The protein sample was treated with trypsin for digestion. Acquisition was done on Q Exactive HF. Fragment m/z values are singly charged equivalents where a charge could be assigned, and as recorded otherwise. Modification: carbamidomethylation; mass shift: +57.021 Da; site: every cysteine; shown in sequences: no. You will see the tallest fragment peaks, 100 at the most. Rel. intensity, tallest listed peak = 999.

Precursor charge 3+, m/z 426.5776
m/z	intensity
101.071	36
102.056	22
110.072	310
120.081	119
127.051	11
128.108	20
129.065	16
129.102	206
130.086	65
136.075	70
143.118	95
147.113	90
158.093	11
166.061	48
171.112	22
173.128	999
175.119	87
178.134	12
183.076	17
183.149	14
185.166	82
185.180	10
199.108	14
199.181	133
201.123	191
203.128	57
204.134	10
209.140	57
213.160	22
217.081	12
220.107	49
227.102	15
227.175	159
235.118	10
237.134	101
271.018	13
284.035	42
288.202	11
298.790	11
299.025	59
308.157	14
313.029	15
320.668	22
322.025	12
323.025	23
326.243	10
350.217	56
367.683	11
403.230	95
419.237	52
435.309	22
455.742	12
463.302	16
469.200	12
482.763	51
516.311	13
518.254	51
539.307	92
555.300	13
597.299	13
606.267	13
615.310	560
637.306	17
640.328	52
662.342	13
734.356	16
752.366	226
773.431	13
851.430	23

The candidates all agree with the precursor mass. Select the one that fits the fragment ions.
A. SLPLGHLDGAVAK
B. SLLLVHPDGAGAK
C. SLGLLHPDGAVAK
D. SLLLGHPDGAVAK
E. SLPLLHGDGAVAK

Candidate B. The b and y ions that match come to 3 for A, 10 for B, 3 for C, 5 for D and 3 for E.

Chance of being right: 99%
Ions assigned: 173.128: a2, 615.310: y7, 110.072: Imm-H, 752.366: y8, 129.102: y1-18, 201.123: b2, 227.175: internal LL, 199.181: internal LL-28, 237.134: internal VH, 403.230: y5, 539.307: y11^2+, 147.113: y1, 185.166: internal LV-28, 130.086: y1-17, 209.140: internal VH-28, 350.217: internal LVH, 482.763: y10^2+, 518.254: y6, 101.071: internal GA-28, 851.430: y9, 213.160: internal LV, 129.065: internal GA, 734.356: y8-18, 463.302: internal LLVH, 308.157: y7^2+, 597.299: y7-18, 469.200: internal PDGAGA, 367.683: y8-18^2+, 235.118: internal HP, 326.243: internal LLV